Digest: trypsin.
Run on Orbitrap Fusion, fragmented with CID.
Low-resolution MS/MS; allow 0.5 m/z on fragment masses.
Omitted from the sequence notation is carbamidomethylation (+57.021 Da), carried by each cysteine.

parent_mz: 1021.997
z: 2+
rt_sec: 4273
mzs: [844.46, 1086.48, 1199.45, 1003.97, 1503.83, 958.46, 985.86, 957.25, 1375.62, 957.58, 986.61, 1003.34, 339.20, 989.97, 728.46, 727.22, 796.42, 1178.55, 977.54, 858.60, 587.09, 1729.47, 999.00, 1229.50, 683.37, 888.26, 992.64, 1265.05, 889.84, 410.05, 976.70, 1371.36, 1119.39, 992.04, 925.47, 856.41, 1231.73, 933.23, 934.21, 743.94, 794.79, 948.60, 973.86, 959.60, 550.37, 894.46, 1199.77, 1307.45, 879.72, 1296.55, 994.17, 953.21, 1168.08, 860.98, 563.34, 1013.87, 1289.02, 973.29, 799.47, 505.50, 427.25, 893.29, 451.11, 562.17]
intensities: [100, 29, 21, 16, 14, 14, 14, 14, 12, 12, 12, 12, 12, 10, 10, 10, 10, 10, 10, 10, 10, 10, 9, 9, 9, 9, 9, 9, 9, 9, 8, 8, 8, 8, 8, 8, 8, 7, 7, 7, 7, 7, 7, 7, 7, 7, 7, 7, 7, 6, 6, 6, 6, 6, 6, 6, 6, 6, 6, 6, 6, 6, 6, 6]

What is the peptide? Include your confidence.
LQNALQSDSEIPSEEVQR [99%]

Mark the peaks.
844.46 -> y7 | 1375.62 -> y12 | 1503.83 -> y13 | 427.25 -> b4 | 1199.45 -> b11 | 1296.55 -> b12 | 339.20 -> b3-NH3 | 410.05 -> b4-NH3 | 727.22 -> a7 | 957.25 -> b9 or y8 | 1086.48 -> y9 or b10

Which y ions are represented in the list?
y7, y12 and y13.